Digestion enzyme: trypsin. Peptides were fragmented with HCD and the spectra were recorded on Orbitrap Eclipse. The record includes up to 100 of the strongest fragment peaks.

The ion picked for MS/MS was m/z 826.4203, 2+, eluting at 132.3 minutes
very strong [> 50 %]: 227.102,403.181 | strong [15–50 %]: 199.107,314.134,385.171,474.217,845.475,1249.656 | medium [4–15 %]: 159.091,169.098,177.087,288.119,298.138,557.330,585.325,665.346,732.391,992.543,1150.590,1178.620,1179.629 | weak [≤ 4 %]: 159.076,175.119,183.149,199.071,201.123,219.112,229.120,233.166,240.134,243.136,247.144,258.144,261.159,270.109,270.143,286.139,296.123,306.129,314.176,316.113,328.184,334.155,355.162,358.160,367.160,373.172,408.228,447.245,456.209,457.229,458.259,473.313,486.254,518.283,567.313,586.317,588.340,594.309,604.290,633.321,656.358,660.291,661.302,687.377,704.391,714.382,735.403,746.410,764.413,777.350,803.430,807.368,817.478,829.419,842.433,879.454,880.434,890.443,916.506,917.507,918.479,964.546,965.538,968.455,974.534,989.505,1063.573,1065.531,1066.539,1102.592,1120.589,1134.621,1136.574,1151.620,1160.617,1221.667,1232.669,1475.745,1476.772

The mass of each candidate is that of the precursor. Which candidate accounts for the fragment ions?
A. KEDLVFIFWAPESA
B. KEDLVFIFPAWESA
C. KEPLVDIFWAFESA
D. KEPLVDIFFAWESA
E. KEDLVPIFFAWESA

Chosen: A (KEDLVFIFWAPESA).

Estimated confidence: confident, 99%
Fragment annotation: {"y2-H2O": 159.076, "W immonium": 159.091, "internal-AP": 169.098, "y2": 177.087, "internal-PE-CO": 199.107, "internal-PE": 227.102, "internal-FI-CO": 233.166, "b2-H2O": 240.134, "internal-VF": 247.144, "b2": 258.144, "internal-FI": 261.159, "y3-H2O": 288.119, "internal-PES-H2O": 296.123, "internal-APE": 298.138, "y3": 306.129, "internal-PES": 314.134, "internal-DLV": 328.184, "internal-FW": 334.155, "b3-H2O": 355.162, "internal-EDL": 358.160, "b3": 373.172, "y4-H2O": 385.171, "y4": 403.181, "internal-FIF": 408.228, "y5-H2O": 456.209, "internal-EDLV": 457.229, "a4": 458.259, "internal-LVFI": 473.313, "y5": 474.217, "b4": 486.254, "a5": 557.330, "b5-H2O": 567.313, "b5": 585.325, "internal-FIFW": 594.309, "y6": 660.291, "b11-NH3++": 665.346, "a6": 704.391, "b6-H2O": 714.382, "b6": 732.391, "y7": 807.368, "a7": 817.478, "b7": 845.475, "a8": 964.546, "b8-H2O": 974.534, "b8": 992.543, "b9-H2O": 1160.617, "b9": 1178.620, "b9 iso1": 1179.629, "a10": 1221.667, "b10": 1249.656, "b12": 1475.745}